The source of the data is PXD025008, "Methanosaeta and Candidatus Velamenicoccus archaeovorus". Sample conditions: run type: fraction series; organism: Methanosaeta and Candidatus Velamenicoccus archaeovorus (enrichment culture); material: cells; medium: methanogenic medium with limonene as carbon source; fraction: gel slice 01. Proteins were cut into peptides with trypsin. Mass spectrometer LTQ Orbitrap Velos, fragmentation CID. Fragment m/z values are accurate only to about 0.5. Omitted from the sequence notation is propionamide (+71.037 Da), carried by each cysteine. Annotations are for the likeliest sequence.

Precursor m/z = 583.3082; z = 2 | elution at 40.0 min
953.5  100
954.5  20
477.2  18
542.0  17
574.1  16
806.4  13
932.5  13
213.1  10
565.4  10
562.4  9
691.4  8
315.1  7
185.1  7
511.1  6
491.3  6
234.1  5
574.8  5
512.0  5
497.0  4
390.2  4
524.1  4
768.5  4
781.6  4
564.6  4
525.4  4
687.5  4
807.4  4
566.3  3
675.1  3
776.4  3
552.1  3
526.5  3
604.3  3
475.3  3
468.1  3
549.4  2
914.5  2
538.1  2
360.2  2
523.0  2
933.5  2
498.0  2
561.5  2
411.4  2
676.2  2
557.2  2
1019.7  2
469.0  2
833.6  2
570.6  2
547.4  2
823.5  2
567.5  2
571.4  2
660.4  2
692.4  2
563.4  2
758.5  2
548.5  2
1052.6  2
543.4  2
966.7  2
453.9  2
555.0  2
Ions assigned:
- 234.1: y2
- 390.2: y4
- 491.3: y5
- 562.4: y6
- 691.4: y7
- 806.4: y8
- 953.5: y9
- 477.2: y9^2
- 213.1: b2
- 360.2: b3
- 475.3: b4
- 604.3: b5
- 776.4: b7
- 932.5: b9
- 1019.7: b10
- 914.5: b9-H2O
- 574.1: parent-H2O^2
- 563.4: y6+i
- 692.4: y7+i
- 807.4: y8+i
- 933.5: b9+i
- 954.5: y9+i
Peptide call: LVFDEATGVSK (firm)
Molecular formula: C52H84N12O18
Bonds covered: 8 of 10
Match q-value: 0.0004
Observed mass: 1164.602 Da
Residues the ladder does not order: L1-V2, G8-V9